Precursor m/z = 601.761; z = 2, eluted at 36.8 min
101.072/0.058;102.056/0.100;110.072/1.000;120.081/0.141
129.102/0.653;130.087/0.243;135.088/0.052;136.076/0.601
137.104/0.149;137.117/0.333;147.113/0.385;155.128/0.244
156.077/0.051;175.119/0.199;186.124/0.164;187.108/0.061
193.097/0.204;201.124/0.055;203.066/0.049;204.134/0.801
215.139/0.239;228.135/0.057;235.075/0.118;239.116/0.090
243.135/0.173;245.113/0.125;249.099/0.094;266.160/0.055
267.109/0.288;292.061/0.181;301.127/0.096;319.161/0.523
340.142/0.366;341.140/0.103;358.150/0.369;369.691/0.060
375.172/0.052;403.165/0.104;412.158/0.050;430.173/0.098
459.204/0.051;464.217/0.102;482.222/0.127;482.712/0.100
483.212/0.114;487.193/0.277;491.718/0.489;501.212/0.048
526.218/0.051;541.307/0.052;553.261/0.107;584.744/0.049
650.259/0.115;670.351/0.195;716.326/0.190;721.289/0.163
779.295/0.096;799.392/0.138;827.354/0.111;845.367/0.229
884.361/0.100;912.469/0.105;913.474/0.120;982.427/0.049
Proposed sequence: GYHQ(deam)YAYDGK (99%)
Modifications: deamidation on Q4 | Backbone bonds with an ion: 8 of 9 | Measured neutral mass: 1201.507 Da | Residues whose order the peaks leave open: G1-Y2
Peak annotations: 110.072: imm(H) | 129.102: y1-H2O | 130.087: y1-NH3 | 136.076: imm(Y) | 147.113: y1 | 186.124: y2-H2O | 187.108: y2-NH3 | 193.097: a2 | 204.134: y2 | 239.116: internal HQ(deam)-CO | 267.109: internal HQ(deam) | 301.127: internal YH | 319.161: y3 | 340.142: b3-H2O | 358.150: b3 | 430.173: internal YHQ(deam) | 464.217: y4-H2O | 482.222: y4 | 482.712: y8-H2O^2+ | 483.212: y8-H2O^2+ isotope | 487.193: b4 | 491.718: y8^2+ | 501.212: internal HQ(deam)YA | 553.261: y5 | 650.259: b5 | 716.326: y6 | 721.289: b6 | 827.354: y7-H2O | 845.367: y7 | 884.361: b7 | 982.427: y8

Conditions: The sample was prepared from Homo sapiens. The sample: material: formalin-fixed paraffin-embedded tumor tissue; clinical group: diffuse large B-cell lymphoma; mixed: patient tumor and super-SILAC cell line standard; extract: tryptic peptides, strong anion exchange fractionation. The fragmentation method was HCD.